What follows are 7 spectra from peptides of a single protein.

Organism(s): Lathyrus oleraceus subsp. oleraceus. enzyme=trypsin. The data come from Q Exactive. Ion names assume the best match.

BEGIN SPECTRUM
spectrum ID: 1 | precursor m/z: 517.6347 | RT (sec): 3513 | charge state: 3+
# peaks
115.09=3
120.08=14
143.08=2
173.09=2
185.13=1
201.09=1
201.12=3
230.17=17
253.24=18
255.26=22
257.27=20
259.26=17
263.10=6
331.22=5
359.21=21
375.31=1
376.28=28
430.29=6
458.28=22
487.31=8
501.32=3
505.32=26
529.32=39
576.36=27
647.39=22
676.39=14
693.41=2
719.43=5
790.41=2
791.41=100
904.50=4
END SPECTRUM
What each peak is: y1 376.28 | y2 505.32 | y3 576.36 | y4 647.39 | b1 359.21 | b2 458.28 | b3 529.32 | b4 676.39 | b5 791.41 | b6 904.50 | y2-H2O 487.31 | a1 331.22 | a2 430.29 | a3 501.32 | int. AA-CO 115.09 | int. AA 143.08 | int. AE-CO 173.09 | int. IA 185.13 | int. AE 201.09 | int. FD 263.10 | imm. F 120.08 | whole tag 230.17
Candidate peptides: {"(+229.16)-EVAFDIAAEK(+229.16)": 0.99}

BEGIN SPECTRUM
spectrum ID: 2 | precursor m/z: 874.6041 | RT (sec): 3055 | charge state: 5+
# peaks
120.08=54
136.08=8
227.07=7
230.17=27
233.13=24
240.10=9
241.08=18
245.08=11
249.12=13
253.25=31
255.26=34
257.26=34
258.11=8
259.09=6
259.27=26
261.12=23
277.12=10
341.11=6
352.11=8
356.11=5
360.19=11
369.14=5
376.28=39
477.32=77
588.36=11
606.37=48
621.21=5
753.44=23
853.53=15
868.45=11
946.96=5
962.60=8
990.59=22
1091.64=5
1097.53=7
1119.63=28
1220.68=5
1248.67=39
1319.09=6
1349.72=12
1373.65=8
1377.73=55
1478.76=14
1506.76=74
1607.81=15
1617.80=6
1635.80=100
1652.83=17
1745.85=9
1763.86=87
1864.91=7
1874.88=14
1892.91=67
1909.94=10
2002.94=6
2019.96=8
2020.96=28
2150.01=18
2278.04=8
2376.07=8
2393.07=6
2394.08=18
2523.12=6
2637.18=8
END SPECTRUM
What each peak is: y1 376.28 | y2 477.32 | y3 606.37 | y4 753.44 | y7 1097.53 | y9 1373.65 | b3 853.53 | b4 990.59 | b5 1119.63 | b6 1248.67 | b7 1377.73 | b8 1506.76 | b9 1635.80 | b10 1763.86 | b11 1892.91 | b11++ 946.96 | b12 2020.96 | b13 2150.01 | b15 2394.08 | b16 2523.12 | b17 2637.18 | b17++ 1319.09 | y3-H2O 588.36 | b9-H2O 1617.80 | b10-H2O 1745.85 | b12-H2O 2002.94 | b15-H2O 2376.07 | a4 962.60 | a5 1091.64 | a6 1220.68 | a7 1349.72 | a8 1478.76 | a9 1607.81 | a11 1864.91 | int. ED-H2O 227.07 | int. PY-CO 233.13 | int. EQ-H2O 240.10 | int. EE-H2O 241.08 | int. ED 245.08 | int. FE-CO 249.12 | int. EQ 258.11 | int. EE 259.09 | int. PY 261.12 | int. FE 277.12 | int. PYV 360.19 | imm. F 120.08 | imm. Y 136.08 | whole tag 230.17
Candidate peptides: {"(+229.16)-HK(+229.16)EHEEEEEQEQEEDENPYVFEDNDFETK(+229.16)": 0.99}

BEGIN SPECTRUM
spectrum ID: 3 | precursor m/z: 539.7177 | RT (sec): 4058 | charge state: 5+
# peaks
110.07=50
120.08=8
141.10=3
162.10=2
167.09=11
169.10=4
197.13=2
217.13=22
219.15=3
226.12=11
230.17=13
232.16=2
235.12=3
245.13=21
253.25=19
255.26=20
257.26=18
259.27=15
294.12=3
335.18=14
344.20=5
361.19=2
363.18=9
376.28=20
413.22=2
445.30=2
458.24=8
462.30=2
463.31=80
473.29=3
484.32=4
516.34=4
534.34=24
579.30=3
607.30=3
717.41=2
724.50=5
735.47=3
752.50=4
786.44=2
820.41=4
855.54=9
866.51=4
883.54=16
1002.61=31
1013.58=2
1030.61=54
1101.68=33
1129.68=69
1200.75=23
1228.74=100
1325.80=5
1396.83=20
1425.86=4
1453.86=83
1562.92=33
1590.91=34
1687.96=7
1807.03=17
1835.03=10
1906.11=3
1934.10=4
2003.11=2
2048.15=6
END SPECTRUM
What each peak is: y1 376.28 | y2 463.31 | y2++ 232.16 | y3 534.34 | b5 752.50 | b6 883.54 | b7 1030.61 | b8 1129.68 | b9 1228.74 | b10 1325.80 | b11 1396.83 | b12 1453.86 | b13 1590.91 | b14 1687.96 | b15 1835.03 | b16 1934.10 | b17 2048.15 | y2-H2O 445.30 | y3-H2O 516.34 | b5-NH3 735.47 | b6-NH3 866.51 | b7-NH3 1013.58 | a5 724.50 | a6 855.54 | a7 1002.61 | a8 1101.68 | a9 1200.75 | a12 1425.86 | a13 1562.92 | a15 1807.03 | a16 1906.11 | int. PA-CO 141.10 | int. PA 169.10 | int. VP 197.13 | int. PF-CO 217.13 | int. PAG 226.12 | int. HP 235.12 | int. PF 245.13 | int. PFV 344.20 | int. FVN 361.19 | int. PAGH 363.18 | int. PFVN 458.24 | int. PAGHPF 607.30 | imm. H 110.07 | imm. F 120.08 | whole tag 230.17
Candidate peptides: {"(+229.16)-LRPGVMFVVPAGHPFVNIASK(+229.16)": 0.99}

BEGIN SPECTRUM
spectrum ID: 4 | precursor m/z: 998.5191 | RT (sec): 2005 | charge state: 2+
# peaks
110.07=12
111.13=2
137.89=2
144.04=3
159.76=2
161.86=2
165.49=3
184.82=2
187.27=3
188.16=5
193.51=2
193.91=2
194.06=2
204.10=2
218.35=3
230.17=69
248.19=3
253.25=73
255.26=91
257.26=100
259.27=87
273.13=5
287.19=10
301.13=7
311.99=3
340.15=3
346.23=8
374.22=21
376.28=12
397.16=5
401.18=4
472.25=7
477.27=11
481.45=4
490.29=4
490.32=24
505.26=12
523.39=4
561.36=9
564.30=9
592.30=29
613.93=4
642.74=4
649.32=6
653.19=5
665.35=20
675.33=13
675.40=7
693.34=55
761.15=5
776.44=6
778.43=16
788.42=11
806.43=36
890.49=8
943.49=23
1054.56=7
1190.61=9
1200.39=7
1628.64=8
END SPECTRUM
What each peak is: y1 376.28 | y2 490.32 | y3 561.36 | y4 675.40 | y5 776.44 | y6 890.49 | y8 1190.61 | b1 287.19 | b2 374.22 | b3 505.26 | b4 592.30 | b5 693.34 | b6 806.43 | b7 943.49 | b7++ 472.25 | b5-H2O 675.33 | b6-H2O 788.42 | a2 346.23 | a3 477.27 | a4 564.30 | a5 665.35 | a6 778.43 | int. NTNA 401.18 | imm. H 110.07 | whole tag 230.17
Candidate peptides: {"(+229.16)-GSMSTIHYNTNANK(+229.16)": 0.99}

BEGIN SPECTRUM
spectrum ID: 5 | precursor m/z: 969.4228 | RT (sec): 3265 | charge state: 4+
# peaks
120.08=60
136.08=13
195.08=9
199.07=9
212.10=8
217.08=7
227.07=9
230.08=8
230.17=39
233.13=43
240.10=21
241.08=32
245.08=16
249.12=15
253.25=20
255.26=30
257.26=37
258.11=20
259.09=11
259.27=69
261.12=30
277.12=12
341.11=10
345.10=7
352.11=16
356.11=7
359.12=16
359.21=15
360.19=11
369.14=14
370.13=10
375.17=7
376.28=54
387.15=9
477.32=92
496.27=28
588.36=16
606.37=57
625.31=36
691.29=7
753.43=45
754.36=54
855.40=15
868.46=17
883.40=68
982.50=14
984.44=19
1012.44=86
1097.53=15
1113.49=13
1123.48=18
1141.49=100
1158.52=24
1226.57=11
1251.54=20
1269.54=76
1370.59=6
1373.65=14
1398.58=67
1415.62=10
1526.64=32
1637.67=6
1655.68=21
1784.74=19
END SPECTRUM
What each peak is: y1 376.28 | y2 477.32 | y3 606.37 | y4 753.43 | y5 868.46 | y6 982.50 | y7 1097.53 | y8 1226.57 | y9 1373.65 | b1 359.21 | b2 496.27 | b3 625.31 | b4 754.36 | b5 883.40 | b6 1012.44 | b7 1141.49 | b8 1269.54 | b9 1398.58 | b10 1526.64 | b11 1655.68 | b12 1784.74 | y3-H2O 588.36 | b7-H2O 1123.48 | b9-NH3++ 691.29 | b11-H2O 1637.67 | a5 855.40 | a6 984.44 | a7 1113.49 | a9 1370.59 | int. NP 212.10 | int. ED-CO 217.08 | int. ED-H2O 227.07 | int. DN 230.08 | int. PY-CO 233.13 | int. EQ-H2O 240.10 | int. EE-H2O 241.08 | int. ED 245.08 | int. FE-CO 249.12 | int. EQ 258.11 | int. EE 259.09 | int. PY 261.12 | int. FE 277.12 | int. DEN-H2O 341.11 | int. DND 345.10 | int. DEN 359.12 | int. PYV 360.19 | int. EEQ-H2O 369.14 | int. NPY 375.17 | int. EEQ 387.15 | imm. F 120.08 | imm. Y 136.08 | whole tag 230.17
Candidate peptides: {"(+229.16)-EHEEEEEQEQEEDENPYVFEDNDFETK(+229.16)": 0.99}

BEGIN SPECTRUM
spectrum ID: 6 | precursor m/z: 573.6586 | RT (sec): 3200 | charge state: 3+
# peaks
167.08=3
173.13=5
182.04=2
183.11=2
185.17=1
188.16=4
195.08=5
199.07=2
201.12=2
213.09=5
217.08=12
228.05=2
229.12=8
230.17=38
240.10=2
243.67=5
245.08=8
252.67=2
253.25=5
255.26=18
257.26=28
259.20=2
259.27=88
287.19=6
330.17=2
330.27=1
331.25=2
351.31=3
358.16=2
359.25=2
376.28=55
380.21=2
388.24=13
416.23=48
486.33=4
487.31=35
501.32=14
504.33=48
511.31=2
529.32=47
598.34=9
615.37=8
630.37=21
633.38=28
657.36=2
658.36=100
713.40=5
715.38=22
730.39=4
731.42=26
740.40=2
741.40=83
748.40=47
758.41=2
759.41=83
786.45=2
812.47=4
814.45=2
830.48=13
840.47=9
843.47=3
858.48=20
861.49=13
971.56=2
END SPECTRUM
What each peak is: y1 376.28 | y2 504.33 | y2++ 252.67 | y3 633.38 | y4 748.40 | y5 861.49 | b1 287.19 | b2 416.23 | b3 529.32 | b4 658.36 | b5 759.41 | b6 858.48 | b7 971.56 | y1-NH3 359.25 | y2-H2O 486.33 | y2-NH3 487.31 | y3-H2O 615.37 | y4-H2O 730.39 | y5-H2O 843.47 | b3-H2O 511.31 | b5-H2O 741.40 | b6-H2O 840.47 | a1 259.20 | a2 388.24 | a3 501.32 | a4 630.37 | a6 830.48 | int. TV-CO 173.13 | int. TV-H2O 183.11 | int. TV 201.12 | int. DE-CO 217.08 | int. LD 229.12 | int. DE 245.08 | int. ETV 330.17 | int. LDE 358.16 | whole tag 230.17
Candidate peptides: {"(+229.16)-GELETVLDEQK(+229.16)": 0.99}

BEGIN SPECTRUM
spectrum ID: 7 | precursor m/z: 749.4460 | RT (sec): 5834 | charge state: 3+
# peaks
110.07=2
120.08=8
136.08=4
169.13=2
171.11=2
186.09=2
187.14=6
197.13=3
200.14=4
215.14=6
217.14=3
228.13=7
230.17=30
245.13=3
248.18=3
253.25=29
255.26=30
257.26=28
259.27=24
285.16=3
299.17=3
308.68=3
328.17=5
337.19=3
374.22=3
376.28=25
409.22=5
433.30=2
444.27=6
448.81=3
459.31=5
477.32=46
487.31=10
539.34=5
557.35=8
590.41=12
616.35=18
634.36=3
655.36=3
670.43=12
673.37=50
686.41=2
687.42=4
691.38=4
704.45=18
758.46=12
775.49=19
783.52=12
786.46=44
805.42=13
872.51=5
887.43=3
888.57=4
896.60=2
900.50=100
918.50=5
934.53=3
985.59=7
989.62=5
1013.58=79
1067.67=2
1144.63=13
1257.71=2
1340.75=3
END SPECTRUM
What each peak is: y1 376.28 | y2 477.32 | y3 590.41 | y4 704.45 | y5 775.49 | y6 888.57 | y7 989.62 | b2 374.22 | b3 487.31 | b4 616.35 | b5 673.37 | b6 786.46 | b7 900.50 | b8 1013.58 | b9 1144.63 | b10 1257.71 | y4-NH3 687.42 | y5-NH3 758.46 | b5-H2O 655.36 | b11-H2O 1340.75 | a3 459.31 | a7 872.51 | a8 985.59 | int. GL 171.11 | int. AN 186.09 | int. LT-CO 187.14 | int. LT-H2O 197.13 | int. LN-CO 200.14 | int. LT 215.14 | int. LM-CO 217.14 | int. LN 228.13 | int. LM 245.13 | int. GLN 285.16 | int. LAN 299.17 | whole tag 230.17
Candidate peptides: {"(+229.16)-SGLEGLNLMLTLANITK(+229.16)": 0.99}

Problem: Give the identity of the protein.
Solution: p54 protein (p54, O49927, Pisum sativum).

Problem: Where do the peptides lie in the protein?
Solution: HKEHEEEEEQEQEEDENPYVFEDNDFETK (73-101), EHEEEEEQEQEEDENPYVFEDNDFETK (75-101), GELETVLDEQK (249-259), SGLEGLNLMLTLANITK (317-333), GSMSTIHYNTNANK (334-347), LRPGVMFVVPAGHPFVNIASK (388-408), EVAFDIAAEK (445-454).

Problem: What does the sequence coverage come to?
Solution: 102/483 residues (21%).